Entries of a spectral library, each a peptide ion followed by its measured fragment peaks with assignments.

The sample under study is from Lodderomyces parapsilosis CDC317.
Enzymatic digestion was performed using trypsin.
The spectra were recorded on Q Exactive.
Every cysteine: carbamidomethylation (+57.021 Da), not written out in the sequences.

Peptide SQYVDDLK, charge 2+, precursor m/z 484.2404
120.081 | 6
129.066 | 1
129.102 | 11 (y(1)-H2O)
130.086 | 6 (y(1)-NH3)
136.076 | 11 (immonium Y)
140.143 | 1
147.113 | 14 (y(1))
164.034 | 6
171.076 | 2
173.128 | 1
175.119 | 2
181.061 | 22
186.123 | 2
198.087 | 3 (b(2)-H2O)
199.071 | 8 (b(2)-NH3)
201.123 | 2
215.139 | 1
216.098 | 46 (b(2))
217.118 | 1
226.082 | 1
235.144 | 9 (internal YV-CO)
242.186 | 3 (y(2)-H2O)
247.107 | 2
260.197 | 35 (y(2))
263.139 | 8 (internal YV)
330.129 | 9 (internal VDD)
331.201 | 1
334.139 | 2
344.145 | 4 (internal DDL)
351.203 | 1
361.244 | 1
362.134 | 3 (b(3)-NH3)
372.199 | 3
374.171 | 2
375.223 | 13 (y(3))
378.165 | 3 (internal YVD)
379.161 | 7 (b(3))
415.217 | 2
415.241 | 1
431.719 | 6 (y(7)-H2O^2+)
435.703 | 1
443.209 | 2
443.239 | 4
452.208 | 7
472.240 | 1 (y(4)-H2O)
475.724 | 2 (precursor-NH3^2+)
490.250 | 23 (y(4))
493.192 | 17 (internal YVDD)
507.208 | 4
544.283 | 1
572.278 | 4
578.281 | 6
589.319 | 27 (y(5))
603.243 | 2
604.222 | 2
606.277 | 5
625.318 | 1
644.220 | 1
686.321 | 3
734.378 | 2 (y(6)-H2O)
752.382 | 100 (y(6))
815.363 | 4
863.414 | 19 (y(7)-NH3)
962.433 | 2
Match probability: 0.99

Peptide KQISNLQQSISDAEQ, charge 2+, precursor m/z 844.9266
129.102 | 21
130.050 | 47 (y(1)-NH3)
147.071 | 9
147.076 | 100 (y(1))
147.082 | 10
173.128 | 11
187.071 | 9 (internal DA)
201.087 | 24 (internal AE)
203.066 | 10 (internal SD)
214.119 | 10
240.098 | 21
241.082 | 29
258.108 | 75 (y(2)-H2O)
274.103 | 26 (internal SDA)
276.118 | 30 (y(2))
315.130 | 8
316.113 | 16 (internal DAE)
329.145 | 12 (y(3)-H2O)
347.155 | 10 (y(3))
370.244 | 34 (b(3))
385.135 | 15
403.146 | 46 (internal SDAE)
439.228 | 9
457.203 | 10
496.761 | 9
505.273 | 31 (b(9)-H2O^2+)
511.214 | 9
514.280 | 16 (b(9)^2+)
528.242 | 37
531.203 | 9 (y(5)-H2O)
549.215 | 24 (y(5))
553.306 | 13 (b(5)-H2O)
556.308 | 10
561.816 | 9 (b(10)-H2O^2+)
571.283 | 10
571.322 | 9 (b(5))
585.253 | 11
613.328 | 12
624.306 | 13
641.325 | 15
662.299 | 11 (y(6))
667.377 | 12 (b(6)-NH3)
684.403 | 39 (b(6))
731.316 | 10 (y(7)-H2O)
795.438 | 18 (b(7)-NH3)
812.463 | 53 (b(7))
827.398 | 11
877.383 | 14 (y(8))
940.521 | 31 (b(8))
992.531 | 9
1005.445 | 12 (y(9))
1009.544 | 19 (b(9)-H2O)
1010.534 | 17 (b(9)-NH3)
1011.515 | 9
1027.549 | 36 (b(9))
1112.645 | 8 (a(10))
1122.624 | 25 (b(10)-H2O)
1140.634 | 67 (b(10))
1142.633 | 13
1227.666 | 14 (b(11))
1342.689 | 21 (b(12))
1413.742 | 26 (b(13))
1524.744 | 13
1542.772 | 38 (b(14))
Match probability: 0.99